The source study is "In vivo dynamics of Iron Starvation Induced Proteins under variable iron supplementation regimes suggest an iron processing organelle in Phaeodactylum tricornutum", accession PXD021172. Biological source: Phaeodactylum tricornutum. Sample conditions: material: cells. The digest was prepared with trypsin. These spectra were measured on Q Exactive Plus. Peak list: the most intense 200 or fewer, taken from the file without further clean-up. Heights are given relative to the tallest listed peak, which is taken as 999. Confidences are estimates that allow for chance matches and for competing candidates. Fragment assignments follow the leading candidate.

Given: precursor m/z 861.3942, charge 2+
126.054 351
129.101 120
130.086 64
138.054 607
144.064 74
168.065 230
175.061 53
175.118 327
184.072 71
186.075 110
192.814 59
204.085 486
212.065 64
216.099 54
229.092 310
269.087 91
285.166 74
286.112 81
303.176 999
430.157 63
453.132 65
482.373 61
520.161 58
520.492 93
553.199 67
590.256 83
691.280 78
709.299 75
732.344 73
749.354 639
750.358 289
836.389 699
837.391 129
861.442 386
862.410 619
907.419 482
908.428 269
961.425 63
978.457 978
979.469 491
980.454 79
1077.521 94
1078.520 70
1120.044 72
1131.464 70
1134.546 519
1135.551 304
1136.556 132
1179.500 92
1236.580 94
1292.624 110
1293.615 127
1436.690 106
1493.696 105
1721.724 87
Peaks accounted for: 175.12 = y1, 303.18 = y2, 749.35 = y6, 836.39 = y7, 907.42 = y8, 978.46 = y9, 1077.52 = y10, 1134.55 = y11, 1292.62 = y13, 1436.69 = y15, 1493.70 = y16, 229.09 = b2, 286.11 = b3, 285.17 = y2-H2O, 732.34 = y6-NH3, 961.43 = y9-NH3, 212.07 = b2-NH3, 269.09 = b3-NH3, 750.36 = y6 M+1, 837.39 = y7 M+1, 908.43 = y8 M+1, 1078.52 = y10 M+1, 1135.55 = y11 M+1, 1136.56 = y11 M+2
Best match: NNGGSGTGVAASPSFDQR (99%)
Molecular formula: C69H108N24O28; Error: -1.5 ppm; Matched intensity: 58%; Bond coverage: 11 of 17; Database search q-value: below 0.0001; From protein: PDEase domain-containing protein (PHATRDRAFT_bd1656, B7S419); Observed mass: 1720.774 Da; Order taken from the database: G4-S5, G6-T7, P13-D16